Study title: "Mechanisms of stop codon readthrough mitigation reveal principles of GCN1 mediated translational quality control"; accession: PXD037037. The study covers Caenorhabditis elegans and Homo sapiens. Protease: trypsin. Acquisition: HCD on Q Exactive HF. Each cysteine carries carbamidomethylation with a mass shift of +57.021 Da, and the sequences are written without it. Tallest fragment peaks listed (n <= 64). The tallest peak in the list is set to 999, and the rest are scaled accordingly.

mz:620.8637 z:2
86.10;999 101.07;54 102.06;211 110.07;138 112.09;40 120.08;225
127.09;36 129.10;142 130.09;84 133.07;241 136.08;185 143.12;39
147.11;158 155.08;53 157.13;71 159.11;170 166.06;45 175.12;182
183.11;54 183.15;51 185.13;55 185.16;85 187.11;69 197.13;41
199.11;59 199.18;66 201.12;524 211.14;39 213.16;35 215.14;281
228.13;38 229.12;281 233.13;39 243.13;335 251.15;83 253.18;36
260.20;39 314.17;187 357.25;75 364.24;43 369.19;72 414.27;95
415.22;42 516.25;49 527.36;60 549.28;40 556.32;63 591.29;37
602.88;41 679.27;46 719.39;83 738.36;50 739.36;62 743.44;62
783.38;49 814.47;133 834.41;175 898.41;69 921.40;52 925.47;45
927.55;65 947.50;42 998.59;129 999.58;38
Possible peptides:
#1 IEAIASELGPIK: 99%
Formula: C56H97N13O18
Mass error: +4.3 ppm
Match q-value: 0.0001
Taxon: Caenorhabditis elegans
Interpreted peaks: immonium L/I at 86.10; b2 at 243.13; a2 at 215.14; immonium E at 102.06; b3 at 314.17; y1 at 147.11; y1-18 at 129.10; y8 at 814.47; y10 at 998.59; y4 at 414.27; y1-17 at 130.09; y3 at 357.25; y9 at 927.55; y7 at 743.44; y5 at 527.36; y2 at 260.20